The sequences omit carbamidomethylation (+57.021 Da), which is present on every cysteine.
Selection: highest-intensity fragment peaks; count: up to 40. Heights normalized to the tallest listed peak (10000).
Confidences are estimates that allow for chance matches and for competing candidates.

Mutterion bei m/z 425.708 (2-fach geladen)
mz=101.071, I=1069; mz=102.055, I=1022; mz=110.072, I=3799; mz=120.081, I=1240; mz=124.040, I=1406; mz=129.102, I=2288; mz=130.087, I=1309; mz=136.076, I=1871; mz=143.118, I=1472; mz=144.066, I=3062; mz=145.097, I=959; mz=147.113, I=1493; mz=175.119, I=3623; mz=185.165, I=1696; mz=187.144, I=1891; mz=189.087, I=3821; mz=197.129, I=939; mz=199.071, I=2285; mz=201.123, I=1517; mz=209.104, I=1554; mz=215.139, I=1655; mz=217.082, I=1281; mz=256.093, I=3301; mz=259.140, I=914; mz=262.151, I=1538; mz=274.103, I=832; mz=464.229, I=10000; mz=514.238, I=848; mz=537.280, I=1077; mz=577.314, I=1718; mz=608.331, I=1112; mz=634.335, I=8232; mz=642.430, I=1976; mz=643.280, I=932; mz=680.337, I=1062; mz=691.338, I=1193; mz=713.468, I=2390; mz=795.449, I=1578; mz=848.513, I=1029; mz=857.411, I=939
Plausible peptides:
- DTGIGMTR (confidence 0.98)
Monoisotopic mass: 849.4015 Da
Intensity explained: 44%
Protein match: Heat shock protein, mitochondrial, putative (Tb11.02.0250, Q386P5)
Stretches of unproven order: D1-T2, G5-T7
Peak assignments:
- 175.119: y1
- 189.087: a2
- 199.071: b2-H2O
- 217.082: b2
- 256.093: b3-H2O
- 259.140: y2-NH3
- 274.103: b3
- 464.229: y4
- 577.314: y5
- 634.335: y6

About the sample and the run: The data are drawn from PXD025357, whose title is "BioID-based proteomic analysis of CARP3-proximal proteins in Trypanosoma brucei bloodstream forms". The biological source of the sample is Trypanosoma brucei. Experimental condition: material: cells; time: bloodstream form. Proteins were digested with trypsin. Instrument used: Q Exactive. Processing: isotope clusters collapsed and converted to charge 1; other peaks left as measured.